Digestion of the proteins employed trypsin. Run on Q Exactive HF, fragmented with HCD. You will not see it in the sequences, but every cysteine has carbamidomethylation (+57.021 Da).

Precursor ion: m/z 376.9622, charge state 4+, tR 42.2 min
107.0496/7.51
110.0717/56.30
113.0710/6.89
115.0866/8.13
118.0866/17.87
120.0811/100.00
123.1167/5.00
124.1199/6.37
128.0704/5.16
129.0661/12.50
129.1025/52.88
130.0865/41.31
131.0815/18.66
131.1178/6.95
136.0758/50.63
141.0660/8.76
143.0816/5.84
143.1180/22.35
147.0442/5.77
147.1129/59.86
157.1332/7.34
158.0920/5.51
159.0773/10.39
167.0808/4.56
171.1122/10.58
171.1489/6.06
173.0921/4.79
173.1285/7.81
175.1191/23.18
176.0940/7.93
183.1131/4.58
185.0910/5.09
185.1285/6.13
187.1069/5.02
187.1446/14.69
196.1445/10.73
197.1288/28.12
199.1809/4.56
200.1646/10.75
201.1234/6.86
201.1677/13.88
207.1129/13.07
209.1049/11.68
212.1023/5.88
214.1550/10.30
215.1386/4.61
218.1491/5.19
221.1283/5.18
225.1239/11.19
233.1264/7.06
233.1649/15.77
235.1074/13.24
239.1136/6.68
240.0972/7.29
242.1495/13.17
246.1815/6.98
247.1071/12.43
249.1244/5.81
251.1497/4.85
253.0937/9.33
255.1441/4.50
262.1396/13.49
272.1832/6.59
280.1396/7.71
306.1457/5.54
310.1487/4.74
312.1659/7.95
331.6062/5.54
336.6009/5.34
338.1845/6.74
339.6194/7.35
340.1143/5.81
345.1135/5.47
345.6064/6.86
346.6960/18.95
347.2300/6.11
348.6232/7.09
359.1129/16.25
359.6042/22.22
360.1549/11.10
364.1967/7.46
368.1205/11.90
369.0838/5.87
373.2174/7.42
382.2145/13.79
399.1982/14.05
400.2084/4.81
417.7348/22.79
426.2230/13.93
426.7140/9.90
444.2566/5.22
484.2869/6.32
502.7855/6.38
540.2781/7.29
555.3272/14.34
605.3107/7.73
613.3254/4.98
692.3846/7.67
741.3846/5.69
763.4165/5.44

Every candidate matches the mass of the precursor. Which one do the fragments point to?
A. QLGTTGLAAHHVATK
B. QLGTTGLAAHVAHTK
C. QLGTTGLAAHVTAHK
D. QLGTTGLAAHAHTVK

Answer: D (QLGTTGLAAHAHTVK). Count of matched b and y ions: 10 for A, 10 for B, 10 for C and 13 for D.

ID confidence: 0.99
Fragment assignments:
* 147.11 = y1
* 110.07 = H immonium
* 129.10 = y1-H2O
* 130.09 = y1-NH3
* 417.73 = y8^2+
* 346.70 = y6^2+
* 555.33 = y5
* 382.21 = y7^2+
* 242.15 = b2
* 225.12 = b2-NH3
* 214.16 = a2
* 280.14 = int. AAH
* 692.38 = y6
* 540.28 = b6-H2O
* 246.18 = y2
* 338.18 = y6-NH3^2+
* 502.79 = y10^2+
* 484.29 = y4
* 347.23 = y3
* 763.42 = y7
* 310.15 = int. AHT
* 255.14 = y7^3+